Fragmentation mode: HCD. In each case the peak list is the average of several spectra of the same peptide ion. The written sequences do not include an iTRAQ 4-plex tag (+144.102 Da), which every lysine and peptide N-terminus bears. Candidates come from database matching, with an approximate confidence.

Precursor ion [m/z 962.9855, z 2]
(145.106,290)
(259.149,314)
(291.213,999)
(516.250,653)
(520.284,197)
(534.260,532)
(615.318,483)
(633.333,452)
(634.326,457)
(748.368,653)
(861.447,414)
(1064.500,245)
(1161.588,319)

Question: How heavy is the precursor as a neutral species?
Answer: 1923.956 Da, which is the difference m/z − 1.00728 multiplied by 2.

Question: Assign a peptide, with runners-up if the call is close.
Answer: NTSSVMSNVINNNDK [secure, 99%]

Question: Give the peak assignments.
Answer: y1 (291.213); y3 (520.284); y4 (634.326); y5 (748.368); y6 (861.447); y9 (1161.588); b1 (259.149); b4 (534.260); b5 (633.333); b9 (1064.500); b4-H2O (516.250); b5-H2O (615.318); intact tag (145.106)

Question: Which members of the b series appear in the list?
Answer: b1, b4, b5 and b9.

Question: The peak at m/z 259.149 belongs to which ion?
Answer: The signal at m/z 259.149 corresponds to b1, namely the first residue (N), charge 1+.

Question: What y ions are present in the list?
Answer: y1, y3, y4, y5, y6 and y9.